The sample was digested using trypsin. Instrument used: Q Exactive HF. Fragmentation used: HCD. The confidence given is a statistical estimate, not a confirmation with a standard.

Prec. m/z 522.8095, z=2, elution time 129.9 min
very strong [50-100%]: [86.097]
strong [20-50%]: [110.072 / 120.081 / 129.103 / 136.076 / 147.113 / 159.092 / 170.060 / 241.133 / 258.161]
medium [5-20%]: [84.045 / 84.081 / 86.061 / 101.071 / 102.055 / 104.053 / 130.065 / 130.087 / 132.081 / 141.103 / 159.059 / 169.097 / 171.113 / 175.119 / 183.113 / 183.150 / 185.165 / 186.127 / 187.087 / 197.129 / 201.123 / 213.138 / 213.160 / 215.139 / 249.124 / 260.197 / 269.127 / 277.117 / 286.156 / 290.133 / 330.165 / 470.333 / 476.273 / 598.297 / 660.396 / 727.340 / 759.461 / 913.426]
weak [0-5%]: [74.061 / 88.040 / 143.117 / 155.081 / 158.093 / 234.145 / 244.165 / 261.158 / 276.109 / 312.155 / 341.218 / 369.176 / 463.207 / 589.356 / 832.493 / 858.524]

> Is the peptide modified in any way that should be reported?
No, none to report.

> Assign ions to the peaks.
147.113: y1 +K; 260.197: y2 +L; 476.273: y4 +SE; 589.356: y5 +L; 660.396: y6 +A; 759.461: y7 +V; 858.524: y8 +V; 286.156: b2 +WV; 129.103: y1-H2O; 130.087: y1-NH3; 258.161: a2; 312.155: int LSE-H2O; 330.165: int LSE; 84.045: imm(E-H2O); 84.081: imm(K-NH3); 86.097: imm(L/I); 102.055: imm(E); 159.092: imm(W)

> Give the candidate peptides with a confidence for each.
WVVALSELK
Assignment confidence: 0.99